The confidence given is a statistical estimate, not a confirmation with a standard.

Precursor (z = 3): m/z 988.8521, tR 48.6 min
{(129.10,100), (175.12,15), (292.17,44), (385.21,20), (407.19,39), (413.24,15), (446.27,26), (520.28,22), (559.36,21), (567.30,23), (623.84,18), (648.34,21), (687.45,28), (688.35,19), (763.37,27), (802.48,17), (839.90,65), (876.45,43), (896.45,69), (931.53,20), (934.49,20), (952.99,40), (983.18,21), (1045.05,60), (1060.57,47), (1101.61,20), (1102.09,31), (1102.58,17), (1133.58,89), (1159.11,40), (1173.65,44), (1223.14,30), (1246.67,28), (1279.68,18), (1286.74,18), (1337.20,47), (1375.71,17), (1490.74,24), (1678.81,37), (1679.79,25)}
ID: YKDLQDIIAILGMDELSDEDKLTVAR - very strong, 99%
Elemental formula: C129H214N32O45S; Calculated monoisotopic mass: 2963.5162 Da; Mass error: +6.2 ppm; Bond coverage: 20 of 25; Source protein: ATP synthase subunit beta (atpD, Q72E04); Taxon: Nitratidesulfovibrio vulgaris
Ions assigned:
175.12: y_1+
292.17: b_2+
407.19: b_3+
413.24: internal-DIIA
446.27: y_4+
520.28: b_4+
559.36: y_5+
567.30: y_10++
623.84: y_11++
648.34: b_5+
687.45: y_6+
763.37: b_6+
802.48: y_7+
839.90: y_15++
876.45: b_7+
896.45: y_16++
931.53: y_8+
934.49: y_25+++
952.99: y_17++
983.18: precursor-NH3+++
1045.05: y_19++
1060.57: b_9+
1133.58: y_10+
1159.11: y_21++
1173.65: b_10+
1223.14: y_22++
1246.67: y_11+
1279.68: y_23++
1286.74: b_11+
1337.20: y_24++
1375.71: y_12+
1490.74: y_13+
1678.81: y_15+

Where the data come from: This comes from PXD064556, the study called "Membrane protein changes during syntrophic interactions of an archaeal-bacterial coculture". Organisms in this study: Nitratidesulfovibrio vulgaris str. Hildenborough and Methanococcus maripaludis S2. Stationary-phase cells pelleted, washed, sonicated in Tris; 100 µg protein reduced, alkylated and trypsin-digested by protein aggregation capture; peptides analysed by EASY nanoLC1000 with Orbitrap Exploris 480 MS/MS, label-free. Sample details: material: whole cells; medium: CCMA medium, anaerobic, 37 °C; time: stationary phase. The digesting enzyme was trypsin. The measurements used Orbitrap Exploris 480 as the mass spectrometer and HCD for fragmentation.